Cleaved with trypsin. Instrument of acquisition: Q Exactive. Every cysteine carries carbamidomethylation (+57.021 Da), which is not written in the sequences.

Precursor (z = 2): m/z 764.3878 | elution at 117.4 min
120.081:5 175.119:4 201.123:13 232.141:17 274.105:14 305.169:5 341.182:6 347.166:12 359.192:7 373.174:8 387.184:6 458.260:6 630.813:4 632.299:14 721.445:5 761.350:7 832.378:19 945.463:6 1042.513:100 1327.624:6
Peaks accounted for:
- 175.119: y1
- 232.141: y2
- 347.166: y3
- 632.299: y6
- 761.350: y7
- 832.378: y8
- 945.463: y9
- 1042.513: y10
- 201.123: b2
- 373.174: b4
- 274.105: TDG internal
- 387.184: TDGL internal
Assignment: VTDGLPLAEGLDDGR
How sure: secure
Other candidates: none
PTMs: none
Calculated monoisotopic mass: 1526.7577 Da
Mass error: +2.2 ppm
Bond coverage: 10 of 14
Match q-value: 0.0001
Neutral mass: 1526.761 Da
Order not shown by the fragments: V1-T2, D3-G4, G10-D12